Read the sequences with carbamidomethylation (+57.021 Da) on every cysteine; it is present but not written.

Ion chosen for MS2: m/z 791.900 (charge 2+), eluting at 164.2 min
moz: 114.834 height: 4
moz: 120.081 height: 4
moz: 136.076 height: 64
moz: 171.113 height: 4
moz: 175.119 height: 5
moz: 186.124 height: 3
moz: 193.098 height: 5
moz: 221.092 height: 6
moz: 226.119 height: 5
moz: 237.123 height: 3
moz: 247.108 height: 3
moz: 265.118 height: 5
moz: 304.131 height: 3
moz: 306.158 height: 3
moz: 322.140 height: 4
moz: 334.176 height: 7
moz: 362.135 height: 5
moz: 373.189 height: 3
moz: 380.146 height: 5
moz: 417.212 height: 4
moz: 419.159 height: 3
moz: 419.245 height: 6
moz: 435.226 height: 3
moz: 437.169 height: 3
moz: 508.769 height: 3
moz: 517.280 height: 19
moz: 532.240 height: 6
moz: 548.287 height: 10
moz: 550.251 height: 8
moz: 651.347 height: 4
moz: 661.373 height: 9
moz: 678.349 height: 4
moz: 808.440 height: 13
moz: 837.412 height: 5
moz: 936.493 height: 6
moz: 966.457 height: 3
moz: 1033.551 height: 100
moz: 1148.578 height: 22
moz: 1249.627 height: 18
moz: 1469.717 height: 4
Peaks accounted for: 175.12 y1 | 306.16 y2 | 419.25 y3 | 548.29 y4 | 661.37 y5 | 808.44 y6 | 936.49 y7 | 1033.55 y8 | 517.28 y8^2 | 1148.58 y9 | 1249.63 y10 | 1469.72 y12 | 171.11 b2 | 334.18 b3 | 435.23 b4 | 550.25 b5 | 508.77 y8-17^2 | 417.21 b4-18 | 532.24 b5-18 | 193.10 internal GY-28 | 221.09 internal GY | 226.12 internal PQ | 237.12 internal YT-28 | 247.11 internal YT-18 | 265.12 internal YT | 304.13 internal GYT-18 | 322.14 internal GYT | 362.14 internal YTD-18 | 373.19 internal PQF | 380.15 internal YTD | 437.17 internal GYTD | 120.08 immonium F | 136.08 immonium Y
Call: LGYTDPQFIELMR [99%]
Modifications: none; Molecular formula: C72H111N17O21S; Calculated monoisotopic mass: 1581.7861 Da; Bonds covered: 12 of 12; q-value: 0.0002; Protein: Citrate synthase (CS, A0A8V1A0Y3); Species: Gallus gallus

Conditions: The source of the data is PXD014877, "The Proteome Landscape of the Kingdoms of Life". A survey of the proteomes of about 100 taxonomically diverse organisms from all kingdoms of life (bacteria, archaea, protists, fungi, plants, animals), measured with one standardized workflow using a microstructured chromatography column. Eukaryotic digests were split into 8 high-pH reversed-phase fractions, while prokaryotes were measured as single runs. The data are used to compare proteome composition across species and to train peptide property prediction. Recorded for this sample: organism: Gallus gallus; fraction: high-pH fraction 7. Enzyme used for proteolysis: trypsin. For these measurements the instrument was Q Exactive and fragmentation was done by HCD.